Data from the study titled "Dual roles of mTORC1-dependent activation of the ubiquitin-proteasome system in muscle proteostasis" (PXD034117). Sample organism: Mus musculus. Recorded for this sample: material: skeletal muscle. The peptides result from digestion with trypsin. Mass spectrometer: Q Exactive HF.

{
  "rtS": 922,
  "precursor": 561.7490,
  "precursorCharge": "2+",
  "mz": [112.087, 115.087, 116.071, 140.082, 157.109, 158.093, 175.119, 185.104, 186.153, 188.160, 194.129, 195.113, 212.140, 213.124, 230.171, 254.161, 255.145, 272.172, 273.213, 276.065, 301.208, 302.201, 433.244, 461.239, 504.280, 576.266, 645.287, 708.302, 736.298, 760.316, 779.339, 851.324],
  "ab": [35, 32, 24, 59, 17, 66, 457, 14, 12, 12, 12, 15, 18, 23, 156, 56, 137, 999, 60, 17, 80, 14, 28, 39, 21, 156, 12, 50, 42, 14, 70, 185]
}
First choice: [+229.1629]-AC[+57.0215]DC[+57.0215]DPR
Estimated probability: 0.99
Runners-up: none
Modifications: a TMT 6/10/11-plex tag on the N-terminus, carbamidomethylation on C2 and carbamidomethylation on C4
Theoretical neutral mass: 1121.4797 Da
Precursor error: +3.4 ppm
Share of listed intensity explained: 88%
Backbone bonds with an ion: 6 of 6
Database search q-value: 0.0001
Precursor neutral mass: 1121.483 Da
Residues whose order the peaks leave open: none
Marked peaks: {"y1": 175.12, "y2": 272.17, "b1": 301.21, "b2": 461.24, "b3": 576.27, "b4": 736.30, "b5": 851.32, "y1-H2O": 157.11, "y1-NH3": 158.09, "y2-H2O": 254.16, "y2-NH3": 255.15, "a1": 273.21, "a2": 433.24, "a4": 708.30, "int. C[+57.0215]D": 276.07, "Imm-R-NH3": 112.09, "tag ion": 230.17}